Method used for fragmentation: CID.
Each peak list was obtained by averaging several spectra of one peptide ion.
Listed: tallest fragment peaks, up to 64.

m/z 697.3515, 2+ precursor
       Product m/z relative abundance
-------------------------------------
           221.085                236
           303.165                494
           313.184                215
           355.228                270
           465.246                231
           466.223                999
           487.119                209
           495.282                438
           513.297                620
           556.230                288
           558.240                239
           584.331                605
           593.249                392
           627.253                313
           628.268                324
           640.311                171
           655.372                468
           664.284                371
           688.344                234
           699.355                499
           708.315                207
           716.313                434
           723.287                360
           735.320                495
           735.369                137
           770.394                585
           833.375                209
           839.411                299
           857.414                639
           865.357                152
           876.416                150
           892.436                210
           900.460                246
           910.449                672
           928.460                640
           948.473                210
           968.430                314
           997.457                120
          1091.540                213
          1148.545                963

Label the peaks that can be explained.
ion	m/z
y3 +GVQ	303.165
y4 +Y	466.223
y10	968.430
b4	355.228
b6 +AS	513.297
b7 +A	584.331
b8 +A	655.372
b9 +D	770.394
b10 +S	857.414
b11 +A	928.460
b12 +Y	1091.540
b13 +G	1148.545
b6-H2O	495.282
b10-H2O	839.411
b11-H2O	910.449
a11	900.460
prec-H2O 2+	688.344
int(YG)	221.085
int(VAAA)	313.184

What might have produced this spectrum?
LVAAASAADSAYGVQ
Est. probability: 99%